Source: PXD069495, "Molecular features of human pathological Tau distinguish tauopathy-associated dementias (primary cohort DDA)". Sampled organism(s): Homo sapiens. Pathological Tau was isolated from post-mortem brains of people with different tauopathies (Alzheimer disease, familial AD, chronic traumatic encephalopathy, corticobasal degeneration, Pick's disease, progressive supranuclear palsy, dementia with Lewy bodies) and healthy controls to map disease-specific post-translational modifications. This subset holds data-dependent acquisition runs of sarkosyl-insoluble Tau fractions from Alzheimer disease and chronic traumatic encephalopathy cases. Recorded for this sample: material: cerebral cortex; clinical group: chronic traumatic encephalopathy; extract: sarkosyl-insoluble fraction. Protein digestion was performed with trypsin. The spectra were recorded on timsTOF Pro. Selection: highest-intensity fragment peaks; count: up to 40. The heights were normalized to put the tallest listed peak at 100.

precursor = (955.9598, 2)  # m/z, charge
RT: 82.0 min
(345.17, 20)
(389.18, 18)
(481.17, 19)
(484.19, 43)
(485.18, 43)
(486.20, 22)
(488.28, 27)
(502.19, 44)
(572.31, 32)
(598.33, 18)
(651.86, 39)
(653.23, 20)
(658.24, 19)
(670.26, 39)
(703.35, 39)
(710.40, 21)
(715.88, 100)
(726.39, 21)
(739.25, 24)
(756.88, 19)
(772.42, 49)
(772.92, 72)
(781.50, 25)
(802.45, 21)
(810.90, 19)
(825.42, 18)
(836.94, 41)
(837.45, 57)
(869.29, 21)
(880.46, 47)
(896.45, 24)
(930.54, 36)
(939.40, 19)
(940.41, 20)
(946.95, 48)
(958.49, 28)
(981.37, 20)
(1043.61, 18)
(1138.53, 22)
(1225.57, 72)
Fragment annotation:
488.28,y4
802.45,y7
930.54,y8
1043.61,y9
715.88,y12++
772.42,y13++
836.94,y14++
880.46,y15++
481.17,b4
739.25,b6
981.37,b8
572.31,y5-NH3
946.95,p-H2O++
772.92,y13++ isotope
Proposed peptide: C(triox)SELEEELKNVTNNLK
Match confidence: 90%
Elemental formula: C77H131N21O33S
Precursor mass error: +5.8 ppm
Bonds covered: 9 of 15
Measured neutral mass: 1909.905 Da